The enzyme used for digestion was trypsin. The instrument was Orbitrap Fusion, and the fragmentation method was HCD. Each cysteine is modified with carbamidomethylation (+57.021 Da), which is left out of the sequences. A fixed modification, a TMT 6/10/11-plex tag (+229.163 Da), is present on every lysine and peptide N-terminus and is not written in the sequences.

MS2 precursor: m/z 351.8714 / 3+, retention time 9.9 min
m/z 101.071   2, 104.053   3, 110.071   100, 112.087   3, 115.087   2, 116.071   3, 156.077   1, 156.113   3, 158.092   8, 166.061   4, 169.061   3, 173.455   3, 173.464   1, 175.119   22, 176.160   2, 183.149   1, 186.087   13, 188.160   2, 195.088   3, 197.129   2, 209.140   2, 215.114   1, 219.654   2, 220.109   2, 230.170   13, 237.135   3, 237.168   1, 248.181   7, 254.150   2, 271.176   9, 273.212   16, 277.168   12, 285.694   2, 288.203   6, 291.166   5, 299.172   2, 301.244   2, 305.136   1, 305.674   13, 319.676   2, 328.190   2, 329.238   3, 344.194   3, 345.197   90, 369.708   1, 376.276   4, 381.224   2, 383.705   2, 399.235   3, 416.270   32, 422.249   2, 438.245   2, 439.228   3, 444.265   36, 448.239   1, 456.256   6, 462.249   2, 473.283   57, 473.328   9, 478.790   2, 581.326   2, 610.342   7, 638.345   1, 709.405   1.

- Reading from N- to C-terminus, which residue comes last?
  R = arginine.

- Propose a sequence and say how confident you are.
  DVHGQLR - 0.99

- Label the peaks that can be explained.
  imm(Q) (101.071) | imm(H) (110.071) | imm(R-NH3) (112.087) | y(1)-NH3 (158.092) | y(1) (175.119) | GQ internal (186.087) | HG internal (195.088) | VH-CO internal (209.140) | intact tag (230.170) | VH internal (237.135) | y(2)-NH3 (271.176) | y(2) (288.203) | b(3)++ (291.166) | GQL internal (299.172) | y(5)++ (305.674) | b(4)++ (319.676) | b(1) (345.197) | b(5)++ (383.705) | y(3)-NH3 (399.235) | a(2) (416.270) | b(2) (444.265) | y(4)-NH3 (456.256) | y(4) (473.283) | b(3) (581.326) | y(5) (610.342) | b(4) (638.345) | y(6) (709.405)

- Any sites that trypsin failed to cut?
  None.

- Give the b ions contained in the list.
  b1, b2, b3, b4 and b5.

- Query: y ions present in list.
  y1, y2, y4, y5 and y6.

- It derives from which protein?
  Elongator complex protein 6 (ELP6, Q0PNE2), residues 220 to 226.